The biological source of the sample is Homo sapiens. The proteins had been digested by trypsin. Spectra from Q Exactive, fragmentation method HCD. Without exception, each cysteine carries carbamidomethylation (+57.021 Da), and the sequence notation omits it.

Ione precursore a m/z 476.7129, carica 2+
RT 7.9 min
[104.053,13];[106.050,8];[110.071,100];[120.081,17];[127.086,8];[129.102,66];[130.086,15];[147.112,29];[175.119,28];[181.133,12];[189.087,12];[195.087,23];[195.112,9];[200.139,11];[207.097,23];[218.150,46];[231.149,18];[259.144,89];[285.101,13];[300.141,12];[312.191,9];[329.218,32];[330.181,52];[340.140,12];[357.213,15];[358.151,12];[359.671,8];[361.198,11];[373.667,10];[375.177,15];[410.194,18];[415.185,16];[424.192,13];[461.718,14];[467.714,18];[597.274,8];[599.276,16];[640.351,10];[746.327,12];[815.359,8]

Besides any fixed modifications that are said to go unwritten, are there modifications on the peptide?
No, there is none to report.

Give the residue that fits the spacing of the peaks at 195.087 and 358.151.
The gap is 163.064, which matches tyrosine (Y), residue mass 163.063.

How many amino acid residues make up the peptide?
8 residues.

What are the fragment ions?
106.050 → y1
207.097 → y2
815.359 → y7
195.087 → b2
358.151 → b3
746.327 → b6
373.667 → b6^2
424.192 → b7^2
189.087 → y2-H2O
340.140 → b3-H2O
599.276 → b5-H2O
300.141 → b5-H2O^2
415.185 → b7-H2O^2
104.053 → immonium M
110.071 → immonium H

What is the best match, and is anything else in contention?
HGYKMETS (prob. 0.99)